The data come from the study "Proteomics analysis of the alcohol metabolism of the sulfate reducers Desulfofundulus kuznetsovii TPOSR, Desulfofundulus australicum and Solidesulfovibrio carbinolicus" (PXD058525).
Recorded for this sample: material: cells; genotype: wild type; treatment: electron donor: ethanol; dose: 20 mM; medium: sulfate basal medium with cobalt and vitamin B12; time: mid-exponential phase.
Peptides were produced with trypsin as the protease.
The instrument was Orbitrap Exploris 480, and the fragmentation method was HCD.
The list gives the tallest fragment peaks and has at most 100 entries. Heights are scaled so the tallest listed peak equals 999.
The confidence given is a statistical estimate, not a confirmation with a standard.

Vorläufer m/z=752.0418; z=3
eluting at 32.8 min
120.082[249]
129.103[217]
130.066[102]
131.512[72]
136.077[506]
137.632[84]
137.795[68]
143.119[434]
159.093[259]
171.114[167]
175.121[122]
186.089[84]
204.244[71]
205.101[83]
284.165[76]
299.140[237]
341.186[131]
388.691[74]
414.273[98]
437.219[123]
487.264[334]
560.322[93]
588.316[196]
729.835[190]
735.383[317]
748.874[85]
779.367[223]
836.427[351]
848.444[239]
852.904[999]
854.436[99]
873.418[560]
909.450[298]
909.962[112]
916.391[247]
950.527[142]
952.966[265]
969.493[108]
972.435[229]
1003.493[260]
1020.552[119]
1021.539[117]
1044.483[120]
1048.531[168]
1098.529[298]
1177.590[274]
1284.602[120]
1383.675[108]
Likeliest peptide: ANFDPNNQAYVALTFTPSGAR (90%)
Modifications: none; Chemical formula: C100H148N28O32; Calculated monoisotopic mass: 2253.0814 Da; Mass error: +9.8 ppm; Explained intensity: 29%; Source protein: Protein translocase subunit SecD (secD, A0A4P6HNP5); Precursor neutral mass: 2253.104 Da
Peak annotations: 175.121 is y1, 487.264 is y5, 588.316 is y6, 735.383 is y7, 836.427 is y8, 1020.552 is y10, 560.322 is y11²⁺, 186.089 is b2, 972.435 is b9, 952.966 is y18-NH3²⁺, 120.082 is Imm-F, 136.077 is Imm-Y